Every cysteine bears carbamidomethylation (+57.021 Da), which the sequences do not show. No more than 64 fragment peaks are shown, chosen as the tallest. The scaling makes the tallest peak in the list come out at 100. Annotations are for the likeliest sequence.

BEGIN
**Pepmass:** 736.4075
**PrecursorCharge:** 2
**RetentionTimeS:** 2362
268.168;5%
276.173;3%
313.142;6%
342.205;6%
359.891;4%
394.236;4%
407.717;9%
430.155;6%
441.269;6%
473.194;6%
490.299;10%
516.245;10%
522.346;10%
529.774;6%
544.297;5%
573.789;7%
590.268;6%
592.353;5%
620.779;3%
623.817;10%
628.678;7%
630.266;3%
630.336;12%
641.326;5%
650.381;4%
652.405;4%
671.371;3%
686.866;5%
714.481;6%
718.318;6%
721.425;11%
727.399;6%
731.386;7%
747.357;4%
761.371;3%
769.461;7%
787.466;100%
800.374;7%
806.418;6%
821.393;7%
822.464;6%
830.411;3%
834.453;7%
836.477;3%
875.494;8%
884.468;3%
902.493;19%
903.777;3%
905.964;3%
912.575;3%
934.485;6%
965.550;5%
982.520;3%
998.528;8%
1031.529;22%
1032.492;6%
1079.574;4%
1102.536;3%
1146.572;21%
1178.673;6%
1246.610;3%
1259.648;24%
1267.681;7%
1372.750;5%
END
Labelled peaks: y7 787.47; y11 1259.65; y9 1031.53; y10 1146.57; y8 902.49; y11²⁺ 630.34; y4 490.30; y10²⁺ 573.79; y7-H2O 769.46; prec-H2O²⁺ 727.40; int. LLD 342.21; b4 441.27; y12²⁺ 686.87; y12 1372.75; y7²⁺ 394.24; b9 982.52; y8-H2O 884.47
Peptide call: VLLDEDPVTTLTR
Confidence in the match: secure, 99%
Modified residues: none
Molecular formula: C64H110N16O23
Monoisotopic mass: 1470.7930 Da
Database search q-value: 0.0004
Protein's organism: Chlamydomonas reinhardtii
Residues the ladder does not order: P7-T9, T10-R13

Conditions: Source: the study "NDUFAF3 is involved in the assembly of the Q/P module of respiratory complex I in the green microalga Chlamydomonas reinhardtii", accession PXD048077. Sample origin: Chlamydomonas reinhardtii. Sample conditions: material: purified mitochondria; extract: immunoprecipitation eluate. The proteins were cleaved with trypsin. Which instrument? Q Exactive.